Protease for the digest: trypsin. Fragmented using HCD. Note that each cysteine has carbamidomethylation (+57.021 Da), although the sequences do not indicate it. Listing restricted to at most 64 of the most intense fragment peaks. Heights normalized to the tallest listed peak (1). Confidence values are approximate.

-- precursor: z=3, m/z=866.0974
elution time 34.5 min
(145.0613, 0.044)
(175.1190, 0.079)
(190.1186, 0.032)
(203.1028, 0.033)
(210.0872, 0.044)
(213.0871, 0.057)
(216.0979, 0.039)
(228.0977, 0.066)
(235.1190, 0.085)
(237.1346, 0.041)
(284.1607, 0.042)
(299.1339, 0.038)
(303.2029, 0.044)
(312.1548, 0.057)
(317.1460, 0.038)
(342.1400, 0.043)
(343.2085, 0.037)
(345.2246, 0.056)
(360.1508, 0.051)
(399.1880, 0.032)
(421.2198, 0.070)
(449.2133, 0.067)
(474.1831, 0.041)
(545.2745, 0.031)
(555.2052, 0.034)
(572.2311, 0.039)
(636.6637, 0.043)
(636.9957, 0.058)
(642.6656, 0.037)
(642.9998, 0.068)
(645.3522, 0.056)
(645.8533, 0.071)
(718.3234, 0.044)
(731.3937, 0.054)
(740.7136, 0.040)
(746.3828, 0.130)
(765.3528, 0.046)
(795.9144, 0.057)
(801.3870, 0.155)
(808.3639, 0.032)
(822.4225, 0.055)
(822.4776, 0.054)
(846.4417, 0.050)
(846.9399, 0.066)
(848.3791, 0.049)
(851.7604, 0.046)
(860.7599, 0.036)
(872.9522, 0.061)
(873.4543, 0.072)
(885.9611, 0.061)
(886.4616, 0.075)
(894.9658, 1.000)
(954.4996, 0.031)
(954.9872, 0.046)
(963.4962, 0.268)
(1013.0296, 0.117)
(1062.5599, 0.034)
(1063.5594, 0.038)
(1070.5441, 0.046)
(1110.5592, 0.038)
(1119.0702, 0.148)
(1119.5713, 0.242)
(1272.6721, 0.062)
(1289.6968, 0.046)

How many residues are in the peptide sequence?
Residues: 24.

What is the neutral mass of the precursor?
It comes to 2595.270 Da, via (m/z − 1.00728) × 3.

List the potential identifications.
(+43.01)-TTNPDVHPTEATPSSTFTGIRPAR
Conf.: 0.99

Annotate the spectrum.
175.1190 = y1; 343.2085 = y3; 1289.6968 = y12; 645.3522 = y12 2+; 731.3937 = y14 2+; 795.9144 = y15 2+; 846.4417 = y16 2+; 894.9658 = y17 2+; 963.4962 = y18 2+; 1013.0296 = y19 2+; 1070.5441 = y20 2+; 1119.0702 = y21 2+; 746.3828 = y21 3+; 145.0613 = b1; 360.1508 = b3; 572.2311 = b5; 808.3639 = b7; 1272.6721 = y12-NH3; 885.9611 = y17-H2O 2+; 954.9872 = y18-NH3 2+; 1110.5592 = y21-NH3 2+; 228.0977 = b2-H2O; 342.1400 = b3-H2O; 555.2052 = b5-NH3; 213.0871 = internal PD; 216.0979 = internal TN; 235.1190 = internal HP; 237.1346 = internal VH; 312.1548 = internal PDV; 399.1880 = internal PTEA; 449.2133 = internal PDVH; 645.8533 = y12 2+ iso1; 846.9399 = y16 2+ iso1; 886.4616 = y17-H2O 2+ iso1; 1119.5713 = y21 2+ iso1